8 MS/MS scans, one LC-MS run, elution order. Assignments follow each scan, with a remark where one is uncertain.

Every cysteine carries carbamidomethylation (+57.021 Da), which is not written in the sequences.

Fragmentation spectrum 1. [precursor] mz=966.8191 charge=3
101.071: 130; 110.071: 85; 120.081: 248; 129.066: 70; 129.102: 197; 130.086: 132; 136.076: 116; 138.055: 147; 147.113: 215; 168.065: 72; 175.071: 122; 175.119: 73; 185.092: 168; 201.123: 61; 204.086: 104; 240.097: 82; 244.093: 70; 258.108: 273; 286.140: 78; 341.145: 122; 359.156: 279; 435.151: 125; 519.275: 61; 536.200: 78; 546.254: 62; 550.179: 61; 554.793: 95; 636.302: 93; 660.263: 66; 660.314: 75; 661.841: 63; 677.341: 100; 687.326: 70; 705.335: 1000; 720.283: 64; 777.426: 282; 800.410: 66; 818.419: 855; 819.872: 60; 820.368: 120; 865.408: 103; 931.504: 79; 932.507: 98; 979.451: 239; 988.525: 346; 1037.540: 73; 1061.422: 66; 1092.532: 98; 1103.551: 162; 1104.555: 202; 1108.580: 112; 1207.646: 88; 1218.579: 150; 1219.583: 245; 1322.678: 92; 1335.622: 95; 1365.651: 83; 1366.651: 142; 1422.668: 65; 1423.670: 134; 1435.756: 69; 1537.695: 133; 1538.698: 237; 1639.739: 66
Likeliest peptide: (+27.99)-LQEHLKPYAVDLQDQINTQTQEMK
Match confidence: leaning
Next best: LQEHLK(+27.99)PYAVDLQDQINTQTQEMK (doubtful)
These differ only in where the modification sits.
Peak annotations, assuming the first:
101.071: 130 (immonium Q); 110.071: 85 (immonium H); 120.081: 248 (unknown); 129.066: 70 (unknown); 129.102: 197 (y1-H2O); 130.086: 132 (y1-NH3); 136.076: 116 (immonium Y); 138.055: 147 (unknown); 147.113: 215 (y1); 168.065: 72 (unknown); 175.071: 122 (unknown); 175.119: 73 (unknown); 185.092: 168 (unknown); 201.123: 61 (unknown); 204.086: 104 (unknown); 240.097: 82 (unknown); 244.093: 70 (unknown); 258.108: 273 (unknown); 286.140: 78 (AVD internal); 341.145: 122 (TQE-H2O internal); 359.156: 279 (TQE internal); 435.151: 125 (unknown); 519.275: 61 (b8^2); 536.200: 78 (unknown); 546.254: 62 (PYAVD internal); 550.179: 61 (unknown); 554.793: 95 (b9^2); 636.302: 93 (y5); 660.263: 66 (unknown); 660.314: 75 (unknown); 661.841: 63 (b11^2); 677.341: 100 (unknown); 687.326: 70 (unknown); 705.335: 1000 (unknown); 720.283: 64 (unknown); 777.426: 282 (b6); 800.410: 66 (unknown); 818.419: 855 (unknown); 819.872: 60 (unknown); 820.368: 120 (unknown); 865.408: 103 (y7); 931.504: 79 (unknown); 932.507: 98 (unknown); 979.451: 239 (y8); 988.525: 346 (unknown); 1037.540: 73 (b8); 1061.422: 66 (unknown); 1092.532: 98 (y9); 1103.551: 162 (unknown); 1104.555: 202 (unknown); 1108.580: 112 (b9); 1207.646: 88 (b10); 1218.579: 150 (unknown); 1219.583: 245 (unknown); 1322.678: 92 (b11); 1335.622: 95 (y11); 1365.651: 83 (unknown); 1366.651: 142 (unknown); 1422.668: 65 (unknown); 1423.670: 134 (unknown); 1435.756: 69 (b12); 1537.695: 133 (unknown); 1538.698: 237 (unknown); 1639.739: 66 (unknown)

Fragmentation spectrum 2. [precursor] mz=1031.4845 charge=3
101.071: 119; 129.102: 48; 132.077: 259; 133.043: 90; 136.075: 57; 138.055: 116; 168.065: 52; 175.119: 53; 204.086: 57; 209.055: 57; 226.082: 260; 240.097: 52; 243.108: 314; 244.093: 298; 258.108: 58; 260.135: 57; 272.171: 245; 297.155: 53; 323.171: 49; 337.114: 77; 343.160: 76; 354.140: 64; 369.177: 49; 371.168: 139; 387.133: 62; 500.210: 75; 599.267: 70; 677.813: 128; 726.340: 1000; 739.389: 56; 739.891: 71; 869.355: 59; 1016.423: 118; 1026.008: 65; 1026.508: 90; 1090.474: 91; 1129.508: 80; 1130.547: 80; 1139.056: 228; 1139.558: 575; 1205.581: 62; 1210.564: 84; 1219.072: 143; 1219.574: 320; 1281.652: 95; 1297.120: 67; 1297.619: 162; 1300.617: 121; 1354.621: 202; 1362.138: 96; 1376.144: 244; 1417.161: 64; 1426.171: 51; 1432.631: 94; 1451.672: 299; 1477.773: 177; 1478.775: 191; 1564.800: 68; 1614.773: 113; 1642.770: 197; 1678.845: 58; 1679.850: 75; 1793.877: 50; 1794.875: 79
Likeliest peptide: NQQEGVCPEGSIDNSPVKWCALS(-18.01)HLER
Match confidence: doubtful
Next best: NQQEGVCPEGSIDNSPVKWCALSHLE(-18.01)R (doubtful)
These differ only in where the modification sits.
Peak annotations, assuming the first:
101.071: 119 (immonium Q); 129.102: 48 (unknown); 132.077: 259 (unknown); 133.043: 90 (immonium C(cam)); 136.075: 57 (unknown); 138.055: 116 (unknown); 168.065: 52 (unknown); 175.119: 53 (y1); 204.086: 57 (unknown); 209.055: 57 (unknown); 226.082: 260 (b2-NH3); 240.097: 52 (unknown); 243.108: 314 (b2); 244.093: 298 (unknown); 258.108: 58 (unknown); 260.135: 57 (unknown); 272.171: 245 (unknown); 297.155: 53 (unknown); 323.171: 49 (unknown); 337.114: 77 (unknown); 343.160: 76 (IDN internal); 354.140: 64 (b3-NH3); 369.177: 49 (unknown); 371.168: 139 (b3); 387.133: 62 (CPE internal); 500.210: 75 (b4); 599.267: 70 (PEGSID internal); 677.813: 128 (unknown); 726.340: 1000 (unknown); 739.389: 56 (y12^2); 739.891: 71 (y12^2 M+1); 869.355: 59 (unknown); 1016.423: 118 (unknown); 1026.008: 65 (y18^2); 1026.508: 90 (y18^2 M+1); 1090.474: 91 (unknown); 1129.508: 80 (unknown); 1130.547: 80 (y20-NH3^2); 1139.056: 228 (y20^2); 1139.558: 575 (y20^2 M+1); 1205.581: 62 (unknown); 1210.564: 84 (y21-NH3^2); 1219.072: 143 (y21^2); 1219.574: 320 (y21^2 M+1); 1281.652: 95 (y10); 1297.120: 67 (y23^2); 1297.619: 162 (y23^2 M+1); 1300.617: 121 (unknown); 1354.621: 202 (unknown); 1362.138: 96 (unknown); 1376.144: 244 (unknown); 1417.161: 64 (y25-NH3^2); 1426.171: 51 (unknown); 1432.631: 94 (unknown); 1451.672: 299 (unknown); 1477.773: 177 (y12); 1478.775: 191 (y12 M+1); 1564.800: 68 (y13); 1614.773: 113 (unknown); 1642.770: 197 (unknown); 1678.845: 58 (y14); 1679.850: 75 (y14 M+1); 1793.877: 50 (y15); 1794.875: 79 (y15 M+1)

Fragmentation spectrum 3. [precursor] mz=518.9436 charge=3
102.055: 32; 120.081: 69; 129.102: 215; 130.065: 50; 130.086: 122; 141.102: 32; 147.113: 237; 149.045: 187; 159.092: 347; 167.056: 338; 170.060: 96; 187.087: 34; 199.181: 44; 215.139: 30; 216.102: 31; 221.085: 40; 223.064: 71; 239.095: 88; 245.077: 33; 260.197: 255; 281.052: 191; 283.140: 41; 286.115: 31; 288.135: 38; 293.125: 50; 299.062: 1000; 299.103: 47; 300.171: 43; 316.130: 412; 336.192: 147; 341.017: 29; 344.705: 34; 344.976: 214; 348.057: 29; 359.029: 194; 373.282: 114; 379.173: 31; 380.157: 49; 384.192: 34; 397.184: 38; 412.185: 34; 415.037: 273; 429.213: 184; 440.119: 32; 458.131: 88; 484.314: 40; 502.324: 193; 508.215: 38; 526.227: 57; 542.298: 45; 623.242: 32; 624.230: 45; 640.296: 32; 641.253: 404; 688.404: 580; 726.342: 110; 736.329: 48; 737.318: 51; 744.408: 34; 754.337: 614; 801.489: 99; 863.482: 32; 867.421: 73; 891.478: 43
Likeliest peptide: N(-17.03)NGKEDLIWEILK
Match confidence: doubtful
Next best: NN(-17.03)GKEDLIWEILK (doubtful)
These differ only in where the modification sits.
Peak annotations, assuming the first:
102.055: 32 (immonium E); 120.081: 69 (unknown); 129.102: 215 (y1-H2O); 130.065: 50 (unknown); 130.086: 122 (y1-NH3); 141.102: 32 (unknown); 147.113: 237 (y1); 149.045: 187 (unknown); 159.092: 347 (immonium W); 167.056: 338 (unknown); 170.060: 96 (unknown); 187.087: 34 (unknown); 199.181: 44 (unknown); 215.139: 30 (unknown); 216.102: 31 (unknown); 221.085: 40 (unknown); 223.064: 71 (unknown); 239.095: 88 (unknown); 245.077: 33 (ED internal); 260.197: 255 (y2); 281.052: 191 (unknown); 283.140: 41 (unknown); 286.115: 31 (unknown); 288.135: 38 (WE-CO internal); 293.125: 50 (unknown); 299.062: 1000 (unknown); 299.103: 47 (unknown); 300.171: 43 (IW internal); 316.130: 412 (WE internal); 336.192: 147 (y5-NH3^2); 341.017: 29 (unknown); 344.705: 34 (y5^2); 344.976: 214 (unknown); 348.057: 29 (unknown); 359.029: 194 (unknown); 373.282: 114 (y3); 379.173: 31 (b4-H2O); 380.157: 49 (b4-NH3); 384.192: 34 (unknown); 397.184: 38 (b4); 412.185: 34 (unknown); 415.037: 273 (unknown); 429.213: 184 (IWE internal); 440.119: 32 (unknown); 458.131: 88 (unknown); 484.314: 40 (y4-H2O); 502.324: 193 (y4); 508.215: 38 (b5-H2O); 526.227: 57 (b5); 542.298: 45 (LIWE internal); 623.242: 32 (b6-H2O); 624.230: 45 (b6-NH3); 640.296: 32 (unknown); 641.253: 404 (b6); 688.404: 580 (y5); 726.342: 110 (a7); 736.329: 48 (b7-H2O); 737.318: 51 (b7-NH3); 744.408: 34 (unknown); 754.337: 614 (b7); 801.489: 99 (y6); 863.482: 32 (unknown); 867.421: 73 (b8); 891.478: 43 (unknown)

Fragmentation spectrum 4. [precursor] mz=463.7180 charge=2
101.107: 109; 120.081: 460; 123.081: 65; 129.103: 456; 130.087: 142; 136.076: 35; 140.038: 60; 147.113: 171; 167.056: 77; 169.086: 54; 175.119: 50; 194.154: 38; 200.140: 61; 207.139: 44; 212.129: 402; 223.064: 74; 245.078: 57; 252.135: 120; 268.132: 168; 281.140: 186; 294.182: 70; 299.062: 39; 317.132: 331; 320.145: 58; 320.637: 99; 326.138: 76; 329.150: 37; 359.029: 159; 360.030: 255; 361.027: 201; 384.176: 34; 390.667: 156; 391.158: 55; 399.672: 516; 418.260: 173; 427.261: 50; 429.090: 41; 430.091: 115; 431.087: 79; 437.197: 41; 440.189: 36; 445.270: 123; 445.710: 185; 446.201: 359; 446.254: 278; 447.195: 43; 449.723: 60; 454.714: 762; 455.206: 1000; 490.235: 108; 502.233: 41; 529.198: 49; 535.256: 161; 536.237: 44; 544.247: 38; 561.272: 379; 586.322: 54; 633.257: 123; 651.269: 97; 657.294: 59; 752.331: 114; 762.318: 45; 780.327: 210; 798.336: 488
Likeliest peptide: KREIAEK plus an iron(III) ion in place of three protons (+52.911 Da), site not determined
Match confidence: doubtful
Next best: KRELAEK + an iron(III) ion in place of three protons (+52.911 Da) (site open) (doubtful)
Mass alone cannot separate the I and L versions.
Peak annotations, assuming the first:
101.107: 109 (a1); 120.081: 460 (unknown); 123.081: 65 (unknown); 129.103: 456 (y1-H2O); 130.087: 142 (y1-NH3); 136.076: 35 (unknown); 140.038: 60 (unknown); 147.113: 171 (y1); 167.056: 77 (unknown); 169.086: 54 (unknown); 175.119: 50 (unknown); 194.154: 38 (unknown); 200.140: 61 (unknown); 207.139: 44 (unknown); 212.129: 402 (unknown); 223.064: 74 (unknown); 245.078: 57 (unknown); 252.135: 120 (unknown); 268.132: 168 (unknown); 281.140: 186 (unknown); 294.182: 70 (unknown); 299.062: 39 (unknown); 317.132: 331 (unknown); 320.145: 58 (unknown); 320.637: 99 (unknown); 326.138: 76 (unknown); 329.150: 37 (unknown); 359.029: 159 (unknown); 360.030: 255 (unknown); 361.027: 201 (unknown); 384.176: 34 (unknown); 390.667: 156 (b6^2); 391.158: 55 (y6-NH3^2); 399.672: 516 (y6^2); 418.260: 173 (unknown); 427.261: 50 (unknown); 429.090: 41 (unknown); 430.091: 115 (unknown); 431.087: 79 (unknown); 437.197: 41 (unknown); 440.189: 36 (unknown); 445.270: 123 (unknown); 445.710: 185 (unknown); 446.201: 359 (unknown); 446.254: 278 (unknown); 447.195: 43 (unknown); 449.723: 60 (unknown); 454.714: 762 (precursor-H2O^2); 455.206: 1000 (precursor-NH3^2); 490.235: 108 (unknown); 502.233: 41 (unknown); 529.198: 49 (unknown); 535.256: 161 (unknown); 536.237: 44 (unknown); 544.247: 38 (unknown); 561.272: 379 (unknown); 586.322: 54 (unknown); 633.257: 123 (unknown); 651.269: 97 (unknown); 657.294: 59 (unknown); 752.331: 114 (a6); 762.318: 45 (b6-H2O); 780.327: 210 (b6); 798.336: 488 (y6)

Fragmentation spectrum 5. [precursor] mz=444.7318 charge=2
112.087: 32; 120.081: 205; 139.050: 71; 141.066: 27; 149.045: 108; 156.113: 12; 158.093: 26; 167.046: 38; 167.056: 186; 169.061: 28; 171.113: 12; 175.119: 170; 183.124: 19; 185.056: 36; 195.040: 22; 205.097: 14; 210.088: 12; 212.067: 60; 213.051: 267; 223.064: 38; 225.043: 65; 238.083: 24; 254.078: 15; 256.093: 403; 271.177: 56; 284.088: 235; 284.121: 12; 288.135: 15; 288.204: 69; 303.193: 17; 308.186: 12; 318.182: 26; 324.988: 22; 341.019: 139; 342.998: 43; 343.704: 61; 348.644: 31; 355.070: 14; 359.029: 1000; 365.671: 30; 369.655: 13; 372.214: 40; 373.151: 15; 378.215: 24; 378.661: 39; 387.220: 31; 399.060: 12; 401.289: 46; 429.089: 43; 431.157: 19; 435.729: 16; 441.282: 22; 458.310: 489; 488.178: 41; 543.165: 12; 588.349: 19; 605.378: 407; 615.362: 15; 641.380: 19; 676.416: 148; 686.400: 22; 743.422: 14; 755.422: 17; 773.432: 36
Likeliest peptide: DAWDLLR
Match confidence: leaning
Peak annotations:
112.087: 32 (immonium R-NH3); 120.081: 205 (unknown); 139.050: 71 (unknown); 141.066: 27 (unknown); 149.045: 108 (unknown); 156.113: 12 (unknown); 158.093: 26 (y1-NH3); 167.046: 38 (unknown); 167.056: 186 (unknown); 169.061: 28 (b2-H2O); 171.113: 12 (unknown); 175.119: 170 (y1); 183.124: 19 (unknown); 185.056: 36 (unknown); 195.040: 22 (unknown); 205.097: 14 (unknown); 210.088: 12 (unknown); 212.067: 60 (unknown); 213.051: 267 (unknown); 223.064: 38 (unknown); 225.043: 65 (unknown); 238.083: 24 (unknown); 254.078: 15 (unknown); 256.093: 403 (unknown); 271.177: 56 (y2-NH3); 284.088: 235 (unknown); 284.121: 12 (unknown); 288.135: 15 (unknown); 288.204: 69 (y2); 303.193: 17 (unknown); 308.186: 12 (unknown); 318.182: 26 (unknown); 324.988: 22 (unknown); 341.019: 139 (unknown); 342.998: 43 (unknown); 343.704: 61 (unknown); 348.644: 31 (unknown); 355.070: 14 (unknown); 359.029: 1000 (unknown); 365.671: 30 (unknown); 369.655: 13 (unknown); 372.214: 40 (unknown); 373.151: 15 (b3); 378.215: 24 (y6-H2O^2); 378.661: 39 (unknown); 387.220: 31 (y6^2); 399.060: 12 (unknown); 401.289: 46 (y3); 429.089: 43 (unknown); 431.157: 19 (unknown); 435.729: 16 (precursor-H2O^2); 441.282: 22 (unknown); 458.310: 489 (unknown); 488.178: 41 (b4); 543.165: 12 (unknown); 588.349: 19 (unknown); 605.378: 407 (unknown); 615.362: 15 (unknown); 641.380: 19 (unknown); 676.416: 148 (unknown); 686.400: 22 (unknown); 743.422: 14 (unknown); 755.422: 17 (y6-H2O); 773.432: 36 (y6)

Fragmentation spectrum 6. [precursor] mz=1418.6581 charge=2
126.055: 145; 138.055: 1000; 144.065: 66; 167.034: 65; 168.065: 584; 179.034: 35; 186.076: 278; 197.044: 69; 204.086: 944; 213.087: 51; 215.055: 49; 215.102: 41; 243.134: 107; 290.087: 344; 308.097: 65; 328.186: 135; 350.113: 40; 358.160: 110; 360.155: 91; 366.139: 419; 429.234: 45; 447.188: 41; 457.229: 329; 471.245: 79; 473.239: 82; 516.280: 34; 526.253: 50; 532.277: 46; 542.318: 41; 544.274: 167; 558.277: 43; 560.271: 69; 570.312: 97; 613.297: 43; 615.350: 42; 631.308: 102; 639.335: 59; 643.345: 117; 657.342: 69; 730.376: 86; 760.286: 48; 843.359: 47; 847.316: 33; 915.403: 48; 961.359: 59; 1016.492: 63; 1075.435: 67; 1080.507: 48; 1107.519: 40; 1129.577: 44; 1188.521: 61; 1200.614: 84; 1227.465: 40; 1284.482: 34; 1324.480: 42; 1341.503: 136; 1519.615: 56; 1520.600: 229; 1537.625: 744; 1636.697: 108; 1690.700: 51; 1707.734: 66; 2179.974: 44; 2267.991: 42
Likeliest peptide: VDLEISPDFLAVPVGGHENSHCICGN
Match confidence: confident
Peak annotations:
126.055: 145 (unknown); 138.055: 1000 (unknown); 144.065: 66 (unknown); 167.034: 65 (unknown); 168.065: 584 (unknown); 179.034: 35 (unknown); 186.076: 278 (unknown); 197.044: 69 (unknown); 204.086: 944 (unknown); 213.087: 51 (unknown); 215.055: 49 (unknown); 215.102: 41 (b2); 243.134: 107 (unknown); 290.087: 344 (unknown); 308.097: 65 (unknown); 328.186: 135 (b3); 350.113: 40 (y3); 358.160: 110 (DLE internal); 360.155: 91 (PDF internal); 366.139: 419 (unknown); 429.234: 45 (a4); 447.188: 41 (SPDF internal); 457.229: 329 (b4); 471.245: 79 (DLEI internal); 473.239: 82 (PDFL internal); 516.280: 34 (unknown); 526.253: 50 (unknown); 532.277: 46 (unknown); 542.318: 41 (a5); 544.274: 167 (PDFLA internal); 558.277: 43 (unknown); 560.271: 69 (unknown); 570.312: 97 (b5); 613.297: 43 (unknown); 615.350: 42 (unknown); 631.308: 102 (unknown); 639.335: 59 (b6-H2O); 643.345: 117 (PDFLAV internal); 657.342: 69 (b6); 730.376: 86 (unknown); 760.286: 48 (y6); 843.359: 47 (unknown); 847.316: 33 (y7); 915.403: 48 (unknown); 961.359: 59 (y8); 1016.492: 63 (b9); 1075.435: 67 (unknown); 1080.507: 48 (unknown); 1107.519: 40 (unknown); 1129.577: 44 (b10); 1188.521: 61 (unknown); 1200.614: 84 (b11); 1227.465: 40 (y10); 1284.482: 34 (y11); 1324.480: 42 (y12-NH3); 1341.503: 136 (y12); 1519.615: 56 (y14-H2O); 1520.600: 229 (y14-NH3); 1537.625: 744 (y14); 1636.697: 108 (y15); 1690.700: 51 (y16-NH3); 1707.734: 66 (y16); 2179.974: 44 (y20); 2267.991: 42 (unknown)

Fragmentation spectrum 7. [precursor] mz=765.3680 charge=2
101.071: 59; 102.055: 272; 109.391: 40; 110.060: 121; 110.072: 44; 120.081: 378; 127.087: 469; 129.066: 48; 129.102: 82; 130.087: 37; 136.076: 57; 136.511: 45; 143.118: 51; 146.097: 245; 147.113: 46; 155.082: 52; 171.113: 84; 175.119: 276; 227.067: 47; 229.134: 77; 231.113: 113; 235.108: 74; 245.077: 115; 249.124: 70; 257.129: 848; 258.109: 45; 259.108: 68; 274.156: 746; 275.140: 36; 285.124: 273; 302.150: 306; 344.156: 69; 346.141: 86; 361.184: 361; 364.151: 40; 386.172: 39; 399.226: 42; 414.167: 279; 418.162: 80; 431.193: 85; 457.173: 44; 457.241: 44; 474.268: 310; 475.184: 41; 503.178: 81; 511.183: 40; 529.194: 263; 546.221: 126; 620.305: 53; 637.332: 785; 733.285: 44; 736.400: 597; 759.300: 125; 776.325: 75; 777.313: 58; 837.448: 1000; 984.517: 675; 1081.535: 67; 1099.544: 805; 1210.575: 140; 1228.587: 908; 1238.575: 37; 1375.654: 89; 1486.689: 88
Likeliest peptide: (+26.02)-QFEDFTVYLGER
Match confidence: fairly confident
Peak annotations:
101.071: 59 (immonium Q); 102.055: 272 (immonium E); 109.391: 40 (unknown); 110.060: 121 (unknown); 110.072: 44 (unknown); 120.081: 378 (immonium F); 127.087: 469 (a1); 129.066: 48 (unknown); 129.102: 82 (unknown); 130.087: 37 (unknown); 136.076: 57 (immonium Y); 136.511: 45 (unknown); 143.118: 51 (LG-CO internal); 146.097: 245 (unknown); 147.113: 46 (unknown); 155.082: 52 (b1); 171.113: 84 (LG internal); 175.119: 276 (y1); 227.067: 47 (ED-H2O internal); 229.134: 77 (unknown); 231.113: 113 (FT-H2O internal); 235.108: 74 (unknown); 245.077: 115 (ED internal); 249.124: 70 (FT internal); 257.129: 848 (unknown); 258.109: 45 (unknown); 259.108: 68 (unknown); 274.156: 746 (a2); 275.140: 36 (unknown); 285.124: 273 (b2-NH3); 302.150: 306 (b2); 344.156: 69 (y3-NH3); 346.141: 86 (DFT-H2O internal); 361.184: 361 (y3); 364.151: 40 (DFT internal); 386.172: 39 (unknown); 399.226: 42 (unknown); 414.167: 279 (b3-NH3); 418.162: 80 (unknown); 431.193: 85 (b3); 457.173: 44 (unknown); 457.241: 44 (y4-NH3); 474.268: 310 (y4); 475.184: 41 (unknown); 503.178: 81 (unknown); 511.183: 40 (unknown); 529.194: 263 (b4-NH3); 546.221: 126 (b4); 620.305: 53 (y5-NH3); 637.332: 785 (y5); 733.285: 44 (unknown); 736.400: 597 (y6); 759.300: 125 (unknown); 776.325: 75 (b6-H2O); 777.313: 58 (b6-NH3); 837.448: 1000 (y7); 984.517: 675 (y8); 1081.535: 67 (y9-H2O); 1099.544: 805 (y9); 1210.575: 140 (y10-H2O); 1228.587: 908 (y10); 1238.575: 37 (unknown); 1375.654: 89 (y11); 1486.689: 88 (unknown)

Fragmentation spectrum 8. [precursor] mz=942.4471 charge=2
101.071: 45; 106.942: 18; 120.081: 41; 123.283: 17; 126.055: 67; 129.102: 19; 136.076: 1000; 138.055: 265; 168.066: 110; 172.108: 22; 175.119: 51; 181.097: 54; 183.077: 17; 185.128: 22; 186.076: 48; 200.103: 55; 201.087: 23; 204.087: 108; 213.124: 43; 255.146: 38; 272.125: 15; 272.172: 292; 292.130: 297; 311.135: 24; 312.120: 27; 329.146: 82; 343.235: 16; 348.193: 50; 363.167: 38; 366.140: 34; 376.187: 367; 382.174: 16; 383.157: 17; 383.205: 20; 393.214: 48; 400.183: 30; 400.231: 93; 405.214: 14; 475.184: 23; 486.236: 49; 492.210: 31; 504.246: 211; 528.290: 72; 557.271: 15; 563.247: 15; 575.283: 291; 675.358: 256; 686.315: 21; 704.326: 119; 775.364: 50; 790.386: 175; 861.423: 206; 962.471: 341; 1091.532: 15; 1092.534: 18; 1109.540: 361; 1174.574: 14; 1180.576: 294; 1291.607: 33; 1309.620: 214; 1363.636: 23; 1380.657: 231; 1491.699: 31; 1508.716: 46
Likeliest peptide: (+27.99)-ALYQAEAFTADFQQPR
Match confidence: fairly confident
Peak annotations:
101.071: 45 (immonium Q); 106.942: 18 (unknown); 120.081: 41 (immonium F); 123.283: 17 (unknown); 126.055: 67 (unknown); 129.102: 19 (unknown); 136.076: 1000 (immonium Y); 138.055: 265 (unknown); 168.066: 110 (unknown); 172.108: 22 (QA-CO internal); 175.119: 51 (y1); 181.097: 54 (unknown); 183.077: 17 (AE-H2O internal); 185.128: 22 (a2); 186.076: 48 (unknown); 200.103: 55 (QA internal); 201.087: 23 (AE internal); 204.087: 108 (unknown); 213.124: 43 (b2); 255.146: 38 (y2-NH3); 272.125: 15 (AEA internal); 272.172: 292 (y2); 292.130: 297 (YQ internal); 311.135: 24 (QAE-H2O internal); 312.120: 27 (unknown); 329.146: 82 (QAE internal); 343.235: 16 (unknown); 348.193: 50 (a3); 363.167: 38 (YQA internal); 366.140: 34 (unknown); 376.187: 367 (b3); 382.174: 16 (unknown); 383.157: 17 (unknown); 383.205: 20 (y3-NH3); 393.214: 48 (unknown); 400.183: 30 (QAEA internal); 400.231: 93 (y3); 405.214: 14 (LYQ internal); 475.184: 23 (unknown); 486.236: 49 (b4-H2O); 492.210: 31 (YQAE internal); 504.246: 211 (b4); 528.290: 72 (y4); 557.271: 15 (b5-H2O); 563.247: 15 (unknown); 575.283: 291 (b5); 675.358: 256 (y5); 686.315: 21 (b6-H2O); 704.326: 119 (b6); 775.364: 50 (b7); 790.386: 175 (y6); 861.423: 206 (y7); 962.471: 341 (y8); 1091.532: 15 (y9-H2O); 1092.534: 18 (y9-H2O M+1); 1109.540: 361 (y9); 1174.574: 14 (unknown); 1180.576: 294 (y10); 1291.607: 33 (y11-H2O); 1309.620: 214 (y11); 1363.636: 23 (y12-NH3); 1380.657: 231 (y12); 1491.699: 31 (y13-NH3); 1508.716: 46 (y13)

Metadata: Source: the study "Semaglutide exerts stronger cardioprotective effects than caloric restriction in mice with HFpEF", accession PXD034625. Material from Mus musculus was analysed. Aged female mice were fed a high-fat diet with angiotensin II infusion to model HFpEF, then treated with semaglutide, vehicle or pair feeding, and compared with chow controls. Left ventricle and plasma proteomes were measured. Sample details: material: blood plasma. The peptides come from proteins digested with trypsin. The experiment used HCD for fragmentation.